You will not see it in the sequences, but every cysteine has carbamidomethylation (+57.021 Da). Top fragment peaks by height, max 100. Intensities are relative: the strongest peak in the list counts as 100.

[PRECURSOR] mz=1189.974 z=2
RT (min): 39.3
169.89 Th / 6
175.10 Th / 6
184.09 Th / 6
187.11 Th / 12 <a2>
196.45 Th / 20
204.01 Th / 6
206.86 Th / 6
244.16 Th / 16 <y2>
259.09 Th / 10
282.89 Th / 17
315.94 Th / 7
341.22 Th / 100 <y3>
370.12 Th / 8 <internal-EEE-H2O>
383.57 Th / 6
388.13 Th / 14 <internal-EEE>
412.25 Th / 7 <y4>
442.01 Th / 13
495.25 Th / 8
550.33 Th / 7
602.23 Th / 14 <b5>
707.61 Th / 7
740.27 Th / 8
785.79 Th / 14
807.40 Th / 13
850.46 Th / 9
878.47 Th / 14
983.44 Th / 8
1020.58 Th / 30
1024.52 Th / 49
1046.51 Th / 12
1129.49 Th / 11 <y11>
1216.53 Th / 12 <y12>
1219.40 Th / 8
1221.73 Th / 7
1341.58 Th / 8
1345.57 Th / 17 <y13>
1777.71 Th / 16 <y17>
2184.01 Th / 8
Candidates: {"DVEEESSEEESSDGEEEAAPPK": "90%"}
Backbone bonds with an ion: 7 of 21 | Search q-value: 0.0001 | Species: Sparus aurata | Measured neutral mass: 2377.933 Da | Order not fixed by the main ion series: D1-E5, S6-E9, S12-A18, P21-K22

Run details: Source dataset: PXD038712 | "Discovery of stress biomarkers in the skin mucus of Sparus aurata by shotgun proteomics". Species of origin: Sparus aurata. Sample conditions: material: skin mucus; treatment: hypoxia. The protein sample was treated with trypsin for digestion. Tandem mass spectra were obtained on Q Exactive.